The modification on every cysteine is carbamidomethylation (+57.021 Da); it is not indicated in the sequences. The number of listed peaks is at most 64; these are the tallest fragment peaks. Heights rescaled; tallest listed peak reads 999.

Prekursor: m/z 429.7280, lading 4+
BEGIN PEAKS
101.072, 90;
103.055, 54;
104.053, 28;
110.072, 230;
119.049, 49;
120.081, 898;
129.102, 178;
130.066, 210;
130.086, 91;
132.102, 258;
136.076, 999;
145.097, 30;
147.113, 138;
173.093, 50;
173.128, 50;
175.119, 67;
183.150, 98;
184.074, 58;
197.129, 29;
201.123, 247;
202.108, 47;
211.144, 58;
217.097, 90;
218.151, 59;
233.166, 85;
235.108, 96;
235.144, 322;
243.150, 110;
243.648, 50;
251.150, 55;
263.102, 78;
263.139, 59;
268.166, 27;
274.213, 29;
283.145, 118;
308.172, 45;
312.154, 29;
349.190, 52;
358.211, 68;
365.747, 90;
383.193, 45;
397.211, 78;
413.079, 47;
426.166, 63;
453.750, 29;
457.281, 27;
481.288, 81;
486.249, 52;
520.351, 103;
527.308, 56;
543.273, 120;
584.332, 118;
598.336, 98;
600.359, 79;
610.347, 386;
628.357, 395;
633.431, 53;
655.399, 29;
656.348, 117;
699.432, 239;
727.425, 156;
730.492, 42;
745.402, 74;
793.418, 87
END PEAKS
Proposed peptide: VYFDITALHLGHMAK (99%)
Calculated mass: 1714.8865 Da
Mass error: -2.1 ppm
Intensity explained: 53%
Bond coverage: 9 of 14
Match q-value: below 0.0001
Protein match: ATP-dependent RNA helicase dbp-7 (dbp-7, Q7S873)
Location: 717-731
Neutral mass: 1714.883 Da
Explained peaks:
* 136.076 = immonium Y
* 120.081 = immonium F
* 235.144 = a2
* 201.123 = y2-NH3
* 110.072 = immonium H
* 129.102 = y1-H2O
* 147.113 = y1
* 543.273 = y5
* 656.348 = y6
* 235.108 = FD-CO internal
* 130.086 = y1-NH3
* 793.418 = y7
* 397.211 = y7^2
* 263.102 = FD internal
* 426.166 = YFD internal
* 263.139 = b2
* 218.151 = y2
* 251.150 = LH internal
* 486.249 = y4
* 349.190 = y3
* 173.093 = TA internal
* 308.172 = HLG internal
* 145.097 = TA-CO internal
* 453.750 = y8^2
* 104.053 = immonium M

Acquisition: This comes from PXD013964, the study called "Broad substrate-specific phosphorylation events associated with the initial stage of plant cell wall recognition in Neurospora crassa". Organism: Neurospora crassa. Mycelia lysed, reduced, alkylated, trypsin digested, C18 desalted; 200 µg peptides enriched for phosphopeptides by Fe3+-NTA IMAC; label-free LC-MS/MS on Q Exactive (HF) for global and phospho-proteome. Recorded for this sample: strain: FGSC 2489; genotype: wild type; medium: Vogel's salts, pre-grown on 2% sucrose; treatment: D-galacturonic acid + L-rhamnose; dose: 1 mM each; time: 2 minute. Enzymatic digestion was performed using trypsin.